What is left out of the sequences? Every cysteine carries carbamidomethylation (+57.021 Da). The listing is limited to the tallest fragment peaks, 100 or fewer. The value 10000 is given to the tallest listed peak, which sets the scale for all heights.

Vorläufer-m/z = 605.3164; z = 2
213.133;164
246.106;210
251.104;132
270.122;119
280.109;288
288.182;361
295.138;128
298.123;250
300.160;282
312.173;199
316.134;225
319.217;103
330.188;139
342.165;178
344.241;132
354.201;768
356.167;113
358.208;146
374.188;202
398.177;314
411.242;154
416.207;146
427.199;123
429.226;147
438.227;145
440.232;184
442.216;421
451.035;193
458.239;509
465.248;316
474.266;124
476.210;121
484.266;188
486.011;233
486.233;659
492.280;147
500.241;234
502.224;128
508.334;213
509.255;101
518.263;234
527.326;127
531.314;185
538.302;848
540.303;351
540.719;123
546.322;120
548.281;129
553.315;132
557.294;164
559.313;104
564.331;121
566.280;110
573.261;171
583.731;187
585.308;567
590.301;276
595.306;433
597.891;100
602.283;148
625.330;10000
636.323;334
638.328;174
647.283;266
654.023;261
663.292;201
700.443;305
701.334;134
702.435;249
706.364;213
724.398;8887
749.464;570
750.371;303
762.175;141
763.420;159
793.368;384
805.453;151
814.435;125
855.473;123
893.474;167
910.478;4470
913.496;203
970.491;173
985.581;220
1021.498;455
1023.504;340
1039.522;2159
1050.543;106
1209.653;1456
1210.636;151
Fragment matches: internal-YS = 251.104, internal-EW-H2O = 298.123, b3 = 300.160, internal-EW = 316.134, b4 = 486.233, y5 = 538.302, b5 = 585.308, y6 = 625.330, y7 = 724.398, y8 = 910.478, y9-H2O = 1021.498, y9 = 1039.522
Suggested sequence: GLEWVSVIYSG
Confidence: 0.30
Not ruled out: nothing close

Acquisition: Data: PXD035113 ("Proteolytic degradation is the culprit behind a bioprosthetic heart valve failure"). Derived from Homo sapiens. Leaflet tissue homogenised in T-PER with protease inhibitors, acetone precipitation, urea, DTT/iodoacetamide, trypsin digestion, C18 ZipTip desalting; nanoUHPLC C18 (Bruker Fifteen column), timsTOF Pro DDA-PASEF, positive mode. Proteins were proteolysed with trypsin.